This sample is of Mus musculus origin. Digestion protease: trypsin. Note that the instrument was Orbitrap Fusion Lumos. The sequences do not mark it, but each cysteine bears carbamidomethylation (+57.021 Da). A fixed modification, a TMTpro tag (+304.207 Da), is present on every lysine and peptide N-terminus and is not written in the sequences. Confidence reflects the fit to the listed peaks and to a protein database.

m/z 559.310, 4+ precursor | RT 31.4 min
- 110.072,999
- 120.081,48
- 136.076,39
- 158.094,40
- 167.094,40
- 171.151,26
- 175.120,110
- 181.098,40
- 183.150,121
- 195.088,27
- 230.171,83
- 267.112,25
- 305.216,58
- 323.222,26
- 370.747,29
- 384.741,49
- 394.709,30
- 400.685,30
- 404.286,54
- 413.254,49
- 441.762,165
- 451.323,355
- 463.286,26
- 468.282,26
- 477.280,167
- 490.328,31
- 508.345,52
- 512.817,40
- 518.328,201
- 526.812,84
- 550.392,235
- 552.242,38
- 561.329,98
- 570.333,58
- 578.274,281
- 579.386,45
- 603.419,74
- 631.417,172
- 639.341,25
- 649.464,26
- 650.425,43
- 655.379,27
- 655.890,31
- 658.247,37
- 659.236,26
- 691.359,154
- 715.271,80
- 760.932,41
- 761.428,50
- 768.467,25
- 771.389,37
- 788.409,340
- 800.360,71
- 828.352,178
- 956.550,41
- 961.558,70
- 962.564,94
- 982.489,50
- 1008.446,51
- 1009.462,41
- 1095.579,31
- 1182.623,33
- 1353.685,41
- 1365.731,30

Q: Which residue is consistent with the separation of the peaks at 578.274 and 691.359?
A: Peak-to-peak difference 113.085; matches leucine or isoleucine (L/I), residue mass 113.084.

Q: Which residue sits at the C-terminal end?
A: Arginine (R)

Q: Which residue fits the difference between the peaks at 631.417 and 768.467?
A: Measured gap 137.050 versus residue mass 137.059: a match to histidine (H).

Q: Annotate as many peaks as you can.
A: y1 +R (175.120), y6 (578.274), y7 +I (691.359), y8 +P (788.409), y8^2 (394.709), y10 +GH (982.489), y11 +L (1095.579), y12 +S (1182.623), b1 +V (404.286), b2 +N (518.328), b3 +I (631.417), b4 +H (768.467), b4^2 (384.741), b5^2 +G (413.254), b6^2 +G (441.762), b7^2 +A (477.280), b8^2 +V (526.812), b9^2 +S (570.333), b11^2 +LG (655.379), y1-17 (158.094), y8-17 (771.389), b7-18^2 (468.282), b9-18^2 (561.329), a2 (490.328), a3 (603.419), int(HG-28) (167.094), int(HG) (195.088), H immonium (110.072), whole tag (305.216)

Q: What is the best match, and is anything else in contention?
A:
#1 VNIHGGAVSLGHPIGMSGAR (99%)

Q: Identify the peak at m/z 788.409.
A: Ion y8 is the peak at m/z 788.409: the last 8 residues (PIGMSGAR), charge 1+.